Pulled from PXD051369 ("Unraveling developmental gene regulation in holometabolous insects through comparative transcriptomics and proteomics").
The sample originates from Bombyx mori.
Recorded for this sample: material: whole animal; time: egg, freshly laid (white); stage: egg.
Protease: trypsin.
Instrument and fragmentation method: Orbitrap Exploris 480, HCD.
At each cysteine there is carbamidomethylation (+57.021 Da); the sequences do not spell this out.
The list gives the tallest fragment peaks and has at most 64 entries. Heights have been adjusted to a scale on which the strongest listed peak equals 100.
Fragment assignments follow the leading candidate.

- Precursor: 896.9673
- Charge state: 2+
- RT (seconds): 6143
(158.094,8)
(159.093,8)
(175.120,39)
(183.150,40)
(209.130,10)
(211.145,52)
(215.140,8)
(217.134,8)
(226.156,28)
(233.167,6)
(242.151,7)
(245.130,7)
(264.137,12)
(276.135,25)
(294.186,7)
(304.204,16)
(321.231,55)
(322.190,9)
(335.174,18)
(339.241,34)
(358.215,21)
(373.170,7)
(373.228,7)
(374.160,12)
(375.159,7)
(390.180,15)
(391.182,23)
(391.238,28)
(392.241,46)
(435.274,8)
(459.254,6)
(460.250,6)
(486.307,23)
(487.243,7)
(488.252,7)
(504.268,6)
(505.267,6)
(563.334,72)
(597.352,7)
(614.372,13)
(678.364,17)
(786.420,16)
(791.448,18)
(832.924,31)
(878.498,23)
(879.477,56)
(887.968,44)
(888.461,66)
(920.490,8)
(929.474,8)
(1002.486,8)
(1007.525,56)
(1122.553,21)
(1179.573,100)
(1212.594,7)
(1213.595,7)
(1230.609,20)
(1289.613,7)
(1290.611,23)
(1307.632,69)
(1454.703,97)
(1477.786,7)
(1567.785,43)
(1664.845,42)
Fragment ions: {"y1": 175.12, "y2": 322.19, "y3": 435.27, "y4": 563.33, "y5": 678.36, "y6": 791.45, "y7": 920.49, "y8": 1007.53, "y8^2": 504.27, "y9": 1122.55, "y10": 1179.57, "y11": 1307.63, "y12": 1454.70, "y13": 1567.79, "y14": 1664.85, "y14^2": 832.92, "b2": 226.16, "b3": 339.24, "b4": 486.31, "b5": 614.37, "b7": 786.42, "b11": 1230.61, "y1-NH3": 158.09, "y11-H2O": 1289.61, "y11-NH3": 1290.61, "b2-NH3": 209.13, "b3-H2O": 321.23, "b11-H2O": 1212.59, "precursor-H2O^2": 887.97, "precursor-NH3^2": 888.46, "internal PL-CO": 183.15, "internal PL": 211.15, "internal QL": 242.15, "internal FQ": 276.14, "internal PLF": 358.22, "b11-H2O+i": 1213.60}
Candidates, best first:
1) KPLFQGDSEIDQLFR - 99%
Formula: C81H125N21O25 | Precursor mass error: +2.5 ppm | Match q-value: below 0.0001 | Protein's organism: Bombyx mori | Measured neutral mass: 1791.920 Da